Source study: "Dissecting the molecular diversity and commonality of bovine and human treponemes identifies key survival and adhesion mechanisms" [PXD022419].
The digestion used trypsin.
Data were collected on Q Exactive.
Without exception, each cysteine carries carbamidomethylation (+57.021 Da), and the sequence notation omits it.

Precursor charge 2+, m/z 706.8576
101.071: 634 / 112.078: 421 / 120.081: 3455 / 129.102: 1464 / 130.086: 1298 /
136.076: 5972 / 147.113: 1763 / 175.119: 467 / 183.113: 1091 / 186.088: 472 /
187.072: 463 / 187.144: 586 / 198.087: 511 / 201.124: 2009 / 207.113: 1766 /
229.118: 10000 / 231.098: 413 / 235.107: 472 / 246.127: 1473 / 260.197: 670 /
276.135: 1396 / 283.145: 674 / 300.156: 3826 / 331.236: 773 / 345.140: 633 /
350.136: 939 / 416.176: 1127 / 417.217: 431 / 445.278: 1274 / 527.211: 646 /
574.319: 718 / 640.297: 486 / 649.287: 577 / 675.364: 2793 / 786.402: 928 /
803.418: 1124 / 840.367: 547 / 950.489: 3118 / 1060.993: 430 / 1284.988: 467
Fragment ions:
- y1, 147.113
- y2, 260.197
- y3, 331.236
- y4, 445.278
- y5, 574.319
- y6, 675.364
- y7, 803.418
- y8, 950.489
- b2, 229.118
- b3, 300.156
- y1-H2O, 129.102
- y1-NH3, 130.086
- y7-NH3, 786.402
- a2, 201.124
- int. NA, 186.088
- int. DA, 187.072
- int. AY-CO, 207.113
- int. TE, 231.098
- int. AY, 235.107
- int. FQ, 276.135
- int. TEN, 345.140
- int. DAY, 350.136
- int. TENA, 416.176
- Imm-Q, 101.071
- Imm-F, 120.081
- Imm-Y, 136.076
Best match: IDAYFQTENALK, probability 0.99
Error: +1.6 ppm; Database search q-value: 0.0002; Stretches of unproven order: I1-D2